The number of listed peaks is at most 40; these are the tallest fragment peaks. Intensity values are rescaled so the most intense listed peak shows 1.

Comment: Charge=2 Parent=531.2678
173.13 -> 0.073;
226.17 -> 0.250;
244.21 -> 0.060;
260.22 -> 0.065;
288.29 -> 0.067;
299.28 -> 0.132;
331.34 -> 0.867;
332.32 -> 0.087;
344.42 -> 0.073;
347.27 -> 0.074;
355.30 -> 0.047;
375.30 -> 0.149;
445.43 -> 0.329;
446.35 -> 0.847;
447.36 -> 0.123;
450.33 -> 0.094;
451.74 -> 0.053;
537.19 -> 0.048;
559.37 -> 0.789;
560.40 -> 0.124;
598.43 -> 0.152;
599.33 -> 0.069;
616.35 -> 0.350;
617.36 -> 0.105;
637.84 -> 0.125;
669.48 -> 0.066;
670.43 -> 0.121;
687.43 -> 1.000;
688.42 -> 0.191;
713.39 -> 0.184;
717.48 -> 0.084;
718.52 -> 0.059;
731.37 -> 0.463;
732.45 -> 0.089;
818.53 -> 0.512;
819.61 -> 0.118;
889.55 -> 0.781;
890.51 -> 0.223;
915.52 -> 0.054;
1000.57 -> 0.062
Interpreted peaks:
* 331.34 = y3
* 446.35 = y4
* 559.37 = y5
* 687.43 = y6
* 344.42 = y6++
* 818.53 = y7
* 889.55 = y8
* 445.43 = y8++
* 173.13 = b2
* 244.21 = b3
* 375.30 = b4
* 616.35 = b6
* 731.37 = b7
* 915.52 = b9
* 669.48 = y6-H2O
* 670.43 = y6-NH3
* 226.17 = b3-H2O
* 598.43 = b6-H2O
* 713.39 = b7-H2O
* 347.27 = a4
* 447.36 = y4 isotope
* 560.40 = y5 isotope
* 617.36 = b6 isotope
* 688.42 = y6 isotope
* 732.45 = b7 isotope
* 819.61 = y7 isotope
* 890.51 = y8 isotope
Candidate: ATAMQIDPSK
Reliability: high
Elemental formula: C44H76N12O16S
Monoisotopic mass: 1060.5223 Da
Precursor mass error: -1.2 ppm
Share of listed intensity explained: 89%
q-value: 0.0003
Protein: LemA family protein (B9G79_12725, A0A1Z3NA67)
Protein positions: 77-86
Precursor neutral mass: 1060.521 Da

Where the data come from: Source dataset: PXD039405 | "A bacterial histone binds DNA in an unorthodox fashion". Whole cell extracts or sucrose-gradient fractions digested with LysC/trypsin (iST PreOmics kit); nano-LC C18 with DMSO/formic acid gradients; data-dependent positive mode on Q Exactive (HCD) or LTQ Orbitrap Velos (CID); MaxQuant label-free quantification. The digest was prepared with trypsin. The fragments were produced by CID. MS2 resolution: low (0.5 m/z tolerance).